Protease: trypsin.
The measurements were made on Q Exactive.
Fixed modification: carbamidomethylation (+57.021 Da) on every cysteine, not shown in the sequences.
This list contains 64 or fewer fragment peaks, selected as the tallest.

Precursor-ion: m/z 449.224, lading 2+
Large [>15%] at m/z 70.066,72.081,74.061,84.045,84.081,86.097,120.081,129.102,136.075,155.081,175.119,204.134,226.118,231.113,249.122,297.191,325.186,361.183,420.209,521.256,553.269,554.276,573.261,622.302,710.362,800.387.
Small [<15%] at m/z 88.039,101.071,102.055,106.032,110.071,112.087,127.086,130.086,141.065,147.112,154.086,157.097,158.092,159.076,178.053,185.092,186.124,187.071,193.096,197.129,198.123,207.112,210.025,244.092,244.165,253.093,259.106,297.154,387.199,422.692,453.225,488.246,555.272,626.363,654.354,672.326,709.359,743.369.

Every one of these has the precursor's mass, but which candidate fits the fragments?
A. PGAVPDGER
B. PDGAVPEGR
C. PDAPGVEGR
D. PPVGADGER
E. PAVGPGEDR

PGAVPDGER, labeled A. Matched b and y ions per candidate: 9 for A, 3 for B, 3 for C, 3 for D and 4 for E.

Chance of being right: 99%
Explained peaks:
m/z 175.119: y_1
m/z 361.183: y_3
m/z 573.261: y_5
m/z 672.326: y_6
m/z 743.369: y_7
m/z 800.387: y_8
m/z 155.081: b_2
m/z 226.118: b_3
m/z 325.186: b_4
m/z 158.092: y_1-NH3
m/z 127.086: a_2
m/z 198.123: a_3
m/z 297.191: a_4
m/z 159.076: internal-GE-CO
m/z 187.071: internal-GE
m/z 197.129: internal-VP
m/z 70.066: imm. P
m/z 72.081: imm. V
m/z 84.045: imm. E-H2O
m/z 88.039: imm. D
m/z 102.055: imm. E
m/z 112.087: imm. R-NH3